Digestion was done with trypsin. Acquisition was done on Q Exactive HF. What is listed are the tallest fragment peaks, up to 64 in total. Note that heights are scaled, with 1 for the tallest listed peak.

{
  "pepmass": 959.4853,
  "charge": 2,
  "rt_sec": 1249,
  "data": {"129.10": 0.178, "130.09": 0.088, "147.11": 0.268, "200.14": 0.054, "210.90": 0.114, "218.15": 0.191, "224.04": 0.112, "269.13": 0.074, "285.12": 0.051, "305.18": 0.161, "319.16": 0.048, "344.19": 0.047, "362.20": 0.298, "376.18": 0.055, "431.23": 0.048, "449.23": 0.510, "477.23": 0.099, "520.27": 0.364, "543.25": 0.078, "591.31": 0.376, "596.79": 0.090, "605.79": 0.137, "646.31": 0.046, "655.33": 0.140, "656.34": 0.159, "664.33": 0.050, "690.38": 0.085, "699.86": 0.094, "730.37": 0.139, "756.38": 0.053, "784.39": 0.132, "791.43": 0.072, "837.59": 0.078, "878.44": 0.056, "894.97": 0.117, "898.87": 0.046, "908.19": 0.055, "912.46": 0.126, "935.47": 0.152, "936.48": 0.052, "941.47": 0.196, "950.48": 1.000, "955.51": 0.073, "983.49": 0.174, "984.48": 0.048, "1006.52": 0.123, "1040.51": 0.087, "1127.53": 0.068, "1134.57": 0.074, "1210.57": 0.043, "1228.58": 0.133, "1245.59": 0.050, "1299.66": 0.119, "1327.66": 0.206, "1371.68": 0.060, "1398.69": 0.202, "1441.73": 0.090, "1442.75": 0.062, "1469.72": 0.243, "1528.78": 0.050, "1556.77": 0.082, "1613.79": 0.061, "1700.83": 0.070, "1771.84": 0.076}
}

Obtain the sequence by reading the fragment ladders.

Precursor: m/z 959.4853; charge: 2+; neutral mass: 1916.956 Da.

y ions in order from the C-terminus, measured from water plus a proton (19.018):
y1 147.11: +128.09 = K
y2 218.15: +71.04 = A
y3 305.18: +87.03 = S
y4 362.20: +57.02 = G
y5 449.23: +87.03 = S
y6 520.27: +71.04 = A
y7 591.31: +71.04 = A
y8 690.38: +99.07 = V
y9 791.43: +101.05 = T
y11 935.47: +144.04 = perhaps G + S (order unknown)
y12 1006.52: +71.05 = A
y13 1134.57: +128.05 = Q
From the final y ion to the whole peptide (MH+): 783.39 = residues not identified by this step

b series, read from the N-terminus, beginning at a proton (1.007):
b 543.25: +542.24 = residues not identified by this step
b 656.34: +113.09 = L/I
b 784.39: +128.05 = Q
b 912.46: +128.07 = Q
b 983.49: +71.03 = A
b 1040.51: +57.02 = G
b 1127.53: +87.02 = S
b 1228.58: +101.05 = T
b 1327.66: +99.08 = V
b 1398.69: +71.03 = A
b 1469.72: +71.03 = A
b 1556.77: +87.05 = S
b 1613.79: +57.02 = G
b 1700.83: +87.04 = S
Final b -> MH+ less water: 199.12 = perhaps A + K (order unknown)

These steps get as far as <542.24>LQQAGSTVAASGSAK, leaving the gaps open. L is written for L/I.

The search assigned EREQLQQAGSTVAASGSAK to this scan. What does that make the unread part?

The gap of 542.24 is EREQ, calculated 542.245.
Total: 1916.955 Da calculated, 1916.956 Da from the precursor.

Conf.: 99%
Fragment matches:
- 129.10: y1-H2O
- 130.09: y1-NH3
- 147.11: y1
- 200.14: y2-H2O
- 218.15: y2
- 269.13: b2-NH3
- 305.18: y3
- 344.19: y4-H2O
- 362.20: y4
- 431.23: y5-H2O
- 449.23: y5
- 520.27: y6
- 543.25: b4
- 591.31: y7
- 605.79: b11-H2O^2+
- 655.33: b12-H2O^2+
- 656.34: b5
- 664.33: b12^2+
- 690.38: y8
- 699.86: b13^2+
- 784.39: b6
- 791.43: y9
- 878.44: y10
- 894.97: y18^2+
- 912.46: b7
- 935.47: y11
- 950.48: p-H2O^2+
- 983.49: b8
- 1006.52: y12
- 1040.51: b9
- 1127.53: b10
- 1134.57: y13
- 1210.57: b11-H2O
- 1228.58: b11
- 1245.59: y14-NH3
- 1299.66: a12
- 1327.66: b12
- 1398.69: b13
- 1441.73: a14
- 1469.72: b14
- 1528.78: a15
- 1556.77: b15
- 1613.79: b16
- 1700.83: b17
- 1771.84: b18